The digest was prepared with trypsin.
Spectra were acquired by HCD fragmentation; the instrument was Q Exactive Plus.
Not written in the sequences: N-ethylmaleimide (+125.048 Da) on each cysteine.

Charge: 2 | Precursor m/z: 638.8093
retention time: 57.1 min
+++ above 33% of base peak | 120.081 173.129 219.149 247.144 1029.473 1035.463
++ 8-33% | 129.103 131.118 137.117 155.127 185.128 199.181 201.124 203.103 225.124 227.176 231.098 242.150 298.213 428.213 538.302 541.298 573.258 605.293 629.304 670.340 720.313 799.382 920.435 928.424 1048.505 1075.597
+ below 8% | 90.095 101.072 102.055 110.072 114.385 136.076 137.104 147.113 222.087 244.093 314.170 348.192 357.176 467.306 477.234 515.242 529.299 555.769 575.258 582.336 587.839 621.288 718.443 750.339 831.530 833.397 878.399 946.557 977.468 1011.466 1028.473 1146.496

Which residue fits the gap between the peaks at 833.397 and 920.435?
Difference 87.038, in line with serine (S) (residue mass 87.032).

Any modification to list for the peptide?
Yes, report a heavy SILAC label on R10.

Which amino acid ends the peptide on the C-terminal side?
R (arginine).

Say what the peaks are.
y1 +R(+10.01) (185.13), y2 +E (314.17), y3 +Y (477.23), y4 +Q (605.29), y5 +D (720.31), y6 +L (833.40), y7 +S (920.44), y8 +D (1035.46), b2 +LQ (242.15), b3 +D (357.18), y9-NH3 (1146.50), y9-H2O++ (573.26), b2-NH3 (225.12), immonium Q (101.07), immonium E (102.06), immonium Y (136.08)

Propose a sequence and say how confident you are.
LQDSLDQYER(+10.01)
Probability correct: 0.99

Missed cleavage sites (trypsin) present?
The peptide contains none.

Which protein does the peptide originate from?
LD33793p (Dmel\CG8379, Q7KSU3), residues 624 to 633.

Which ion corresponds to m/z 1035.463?
m/z: 1035.463 | Ion: y8 | Description: the last 8 residues (DSLDQYER), charge 1+